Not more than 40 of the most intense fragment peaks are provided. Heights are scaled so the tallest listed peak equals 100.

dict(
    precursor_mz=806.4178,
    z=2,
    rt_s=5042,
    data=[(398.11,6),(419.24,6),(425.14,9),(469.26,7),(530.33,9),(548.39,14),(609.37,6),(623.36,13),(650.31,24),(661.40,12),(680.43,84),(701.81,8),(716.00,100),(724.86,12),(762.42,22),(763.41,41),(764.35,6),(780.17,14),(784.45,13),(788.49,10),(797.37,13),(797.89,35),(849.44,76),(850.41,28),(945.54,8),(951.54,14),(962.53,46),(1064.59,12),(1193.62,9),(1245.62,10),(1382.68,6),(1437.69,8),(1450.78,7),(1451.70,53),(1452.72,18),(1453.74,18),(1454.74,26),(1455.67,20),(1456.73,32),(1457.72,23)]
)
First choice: (+304.21)-C(+57.02)RLDLPWNAY - firm
Modified residues: a TMTpro tag on the N-terminus and carbamidomethylation on C1
Elemental formula: C67[13C]7H111N17[15N]2O19S
Calculated mass: 1610.8200 Da
Source protein: Myo-inositol 2-dehydrogenase (KY5_0161c, A0A291Q0G0)
Species: Streptomyces formicae
Observed mass: 1610.821 Da
Peptide ends: one end was not made by the enzyme
Order taken from the database: C1-D4
Peak identities:
b9++ 716.00
b8++ 680.43
b4 849.44
b5 962.53
y6 763.41
prec-H2O++ 797.89
b4 isotope 850.41
y5 650.31
b7++ 623.36
b7 1245.62
b6++ 530.33
b5-NH3 945.54
y6 isotope 764.35

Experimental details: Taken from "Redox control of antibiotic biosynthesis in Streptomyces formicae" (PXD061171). Organism(s): Streptomyces formicae. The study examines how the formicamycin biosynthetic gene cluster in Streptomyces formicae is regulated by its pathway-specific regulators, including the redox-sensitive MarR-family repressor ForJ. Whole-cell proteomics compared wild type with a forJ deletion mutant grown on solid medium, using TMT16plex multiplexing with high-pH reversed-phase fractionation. Sample conditions: material: whole-cell biomass; medium: SFM agar; time: 5 days growth. The digestion used trypsin. The spectra come from Orbitrap Eclipse, and fragmentation was by CID. The fragment scans are low resolution (about ±0.5 m/z).